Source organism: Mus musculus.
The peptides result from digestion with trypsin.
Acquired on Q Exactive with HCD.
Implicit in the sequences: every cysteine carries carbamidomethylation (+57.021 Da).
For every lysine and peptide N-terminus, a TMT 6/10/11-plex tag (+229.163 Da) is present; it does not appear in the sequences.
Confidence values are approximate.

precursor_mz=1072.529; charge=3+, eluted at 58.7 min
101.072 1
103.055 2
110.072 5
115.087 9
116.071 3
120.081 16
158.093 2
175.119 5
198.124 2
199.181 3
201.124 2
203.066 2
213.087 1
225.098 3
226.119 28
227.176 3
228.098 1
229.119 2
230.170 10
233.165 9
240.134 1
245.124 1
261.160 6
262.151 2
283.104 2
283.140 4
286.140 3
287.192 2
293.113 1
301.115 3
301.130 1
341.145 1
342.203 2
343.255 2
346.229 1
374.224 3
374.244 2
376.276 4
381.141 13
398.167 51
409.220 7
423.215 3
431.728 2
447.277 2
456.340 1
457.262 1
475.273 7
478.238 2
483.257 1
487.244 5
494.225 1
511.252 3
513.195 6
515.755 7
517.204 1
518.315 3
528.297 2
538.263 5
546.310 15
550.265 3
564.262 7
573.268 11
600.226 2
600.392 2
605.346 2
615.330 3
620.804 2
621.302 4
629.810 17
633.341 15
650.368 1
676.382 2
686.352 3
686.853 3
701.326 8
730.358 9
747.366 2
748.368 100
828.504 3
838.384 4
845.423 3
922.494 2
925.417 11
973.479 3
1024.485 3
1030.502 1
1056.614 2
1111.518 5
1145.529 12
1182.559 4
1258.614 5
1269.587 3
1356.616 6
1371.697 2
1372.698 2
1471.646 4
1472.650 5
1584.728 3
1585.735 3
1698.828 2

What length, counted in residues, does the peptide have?
28 residues long.

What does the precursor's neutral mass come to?
Applying (m/z − 1.00728) × 3 yields 3214.565 Da.

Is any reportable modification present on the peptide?
The answer is no.

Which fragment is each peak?
175.119  y1+ +R
262.151  y2+ +S
409.220  y3+ +F
538.263  y4+ +E
701.326  y5+ +Y
838.384  y6+ +H
925.417  y7+ +S
1024.485  y8+ +V
1111.518  y9+ +S
1182.559  y10+ +A
1269.587  y11+ +S
1356.616  y12+ +S
1471.646  y13+ +D
1584.728  y14+ +L
287.192  b1+ +G
374.224  b2+ +S
475.273  b3+ +T
546.310  b4+ +A
633.341  b5+ +S
748.368  b6+ +D
845.423  b7+ +P
973.479  b8+ +Q
1030.502  b9+ +G
1145.529  b10+ +D
1258.614  b11+ +L
1371.697  b12+ +L
158.093  y1-NH3+
245.124  y2-NH3+
457.262  b3-H2O+
528.297  b4-H2O+
615.330  b5-H2O+
730.358  b6-H2O+
346.229  a2+
447.277  a3+
518.315  a4+
605.346  a5+
198.124  int. PQ-CO
199.181  int. LL-CO
201.124  int. DL-CO
203.066  int. SD
213.087  int. DP
225.098  int. SH
226.119  int. PQ
227.176  int. LL
229.119  int. DL
233.165  int. LF-CO
261.160  int. LF
283.140  int. PQG
286.140  int. GDL
293.113  int. YE
301.115  int. QGD
301.130  int. HY
341.145  int. DPQ
342.203  int. DLL
374.244  int. LLF
398.167  int. DPQG
511.252  int. PQGDL
517.204  int. SHYE
101.072  immonium Q
110.072  immonium H
120.081  immonium F
230.170  whole tag
1372.698  b12+ 13C
1472.650  y13+ 13C
1585.735  y14+ 13C

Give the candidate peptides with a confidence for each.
{"GSTASDPQGDLLFLLDSSASVSHYEFSR": 0.99}

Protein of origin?
von Willebrand factor A domain-containing protein 1 (Vwa1, Q8R2Z5), residues 25 to 52.

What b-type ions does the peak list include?
b1, b2, b3, b4, b5, b6, b7, b8, b9, b10, b11 and b12.